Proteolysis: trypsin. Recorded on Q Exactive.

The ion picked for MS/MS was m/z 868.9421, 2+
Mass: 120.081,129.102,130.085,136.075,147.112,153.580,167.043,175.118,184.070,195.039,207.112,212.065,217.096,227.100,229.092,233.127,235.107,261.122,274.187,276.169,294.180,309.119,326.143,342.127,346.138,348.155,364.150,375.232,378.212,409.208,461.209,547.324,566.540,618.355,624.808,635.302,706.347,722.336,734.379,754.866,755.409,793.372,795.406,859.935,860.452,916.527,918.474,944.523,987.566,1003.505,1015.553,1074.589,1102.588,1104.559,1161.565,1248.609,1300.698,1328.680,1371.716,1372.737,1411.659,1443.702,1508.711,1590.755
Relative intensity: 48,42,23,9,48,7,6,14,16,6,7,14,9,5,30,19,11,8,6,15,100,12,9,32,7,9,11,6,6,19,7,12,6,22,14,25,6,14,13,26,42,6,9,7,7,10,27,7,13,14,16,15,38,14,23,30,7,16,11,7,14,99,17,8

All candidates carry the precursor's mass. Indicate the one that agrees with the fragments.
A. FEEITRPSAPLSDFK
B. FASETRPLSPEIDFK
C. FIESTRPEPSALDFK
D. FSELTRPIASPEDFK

D = FSELTRPIASPEDFK. Matching the b and y ions to the spectrum gives 7 for A, 7 for B, 9 for C and 17 for D.

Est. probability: 99%
Peak annotations: 147.112 [y1], 294.180 [y2], 409.208 [y3], 635.302 [y5], 722.336 [y6], 793.372 [y7], 1003.505 [y9], 795.406 [y14^2+], 235.107 [b2], 364.150 [b3], 734.379 [b6], 944.523 [b8], 1015.553 [b9], 1102.588 [b10], 1328.680 [b12], 1443.702 [b13], 1590.755 [b14], 129.102 [y1-H2O], 130.085 [y1-NH3], 276.169 [y2-H2O], 217.096 [b2-H2O], 346.138 [b3-H2O], 207.112 [a2], 916.527 [a8], 1074.589 [a10], 859.935 [precursor-H2O^2+], 227.100 [PE internal], 342.127 [PED internal], 120.081 [immonium F]
Likely interfering peptide: NNPYSGWYHAATTVR, 2+, precursor 868.91. Ions: 175.118 [y1], 229.092 [b2], 274.187 [y2], 326.143 [b3], 375.232 [y3], 618.355 [y6], 755.409 [y7], 918.474 [y8], 1104.559 [y9], 1248.609 [y11]